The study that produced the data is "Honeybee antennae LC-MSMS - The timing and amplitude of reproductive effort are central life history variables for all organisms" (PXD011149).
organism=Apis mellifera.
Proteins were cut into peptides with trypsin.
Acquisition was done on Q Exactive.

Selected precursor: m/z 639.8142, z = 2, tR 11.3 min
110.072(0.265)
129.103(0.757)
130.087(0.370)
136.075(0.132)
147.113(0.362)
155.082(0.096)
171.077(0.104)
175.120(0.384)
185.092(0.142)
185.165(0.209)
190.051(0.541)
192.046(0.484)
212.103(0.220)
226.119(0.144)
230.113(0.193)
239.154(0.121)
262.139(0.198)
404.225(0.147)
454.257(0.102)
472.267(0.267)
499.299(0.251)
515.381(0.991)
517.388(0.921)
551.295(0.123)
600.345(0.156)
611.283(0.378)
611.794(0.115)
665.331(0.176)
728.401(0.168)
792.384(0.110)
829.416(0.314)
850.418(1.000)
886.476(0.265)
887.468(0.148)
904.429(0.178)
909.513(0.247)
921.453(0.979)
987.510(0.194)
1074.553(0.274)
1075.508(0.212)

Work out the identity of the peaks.
y1 +R (175.120), y4 +GAT (404.225), y5 +F (551.295), y6 +N (665.331), y8 +GQ (850.418), y9 +A (921.453), b3 +GAT (230.113), y9-NH3 (904.429), b3-H2O (212.103)

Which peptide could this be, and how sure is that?
1) GATQAGQNFGATR	99%
Probably co-isolated: TTSTGTQTPNLR, charge 2, m/z 638.83; its peaks: y4 (499.299), y5 (600.345), y6 (728.401), y8 (886.476), y10 (1074.553)